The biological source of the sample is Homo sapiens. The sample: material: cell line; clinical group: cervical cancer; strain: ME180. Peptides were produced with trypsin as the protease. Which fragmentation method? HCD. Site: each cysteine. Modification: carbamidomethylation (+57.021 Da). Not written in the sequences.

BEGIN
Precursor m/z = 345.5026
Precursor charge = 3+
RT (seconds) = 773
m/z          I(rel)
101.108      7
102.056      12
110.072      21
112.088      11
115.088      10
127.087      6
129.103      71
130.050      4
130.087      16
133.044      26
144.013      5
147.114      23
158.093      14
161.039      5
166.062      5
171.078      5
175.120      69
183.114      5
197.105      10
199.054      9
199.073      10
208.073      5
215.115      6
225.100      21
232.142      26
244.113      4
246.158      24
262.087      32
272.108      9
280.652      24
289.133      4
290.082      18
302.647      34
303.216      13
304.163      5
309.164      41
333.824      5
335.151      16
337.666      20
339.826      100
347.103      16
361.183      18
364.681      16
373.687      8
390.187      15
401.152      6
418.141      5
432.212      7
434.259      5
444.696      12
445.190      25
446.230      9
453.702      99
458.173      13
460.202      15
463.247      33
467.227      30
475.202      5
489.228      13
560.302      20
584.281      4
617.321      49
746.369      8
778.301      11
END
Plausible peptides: {"KCEGPCRK": "99%"}
Modifications: only the fixed ones | Molecular formula: C40H71N15O13S2 | Mass error: +6.0 ppm | Protein match: Epidermal growth factor receptor (EGFR, P00533) | Precursor neutral mass: 1033.486 Da | Residues whose order the peaks leave open: none
Assignments:
101.108  a1
102.056  imm E
112.088  imm R-17
129.103  y1-18
130.087  y1-17
133.044  imm C(cam)
147.114  y1
262.087  CE-28 internal
272.108  b2-17
280.652  y4^2
289.133  b2
290.082  CE internal
303.216  y2
309.164  y5^2
339.826  p-17^3
347.103  CEG internal
364.681  y6-18^2
373.687  y6^2
390.187  a3
401.152  b3-17
444.696  b7^2
445.190  y7-17^2
453.702  y7^2
458.173  b4-17
463.247  y3
475.202  b4
560.302  y4
617.321  y5
746.369  y6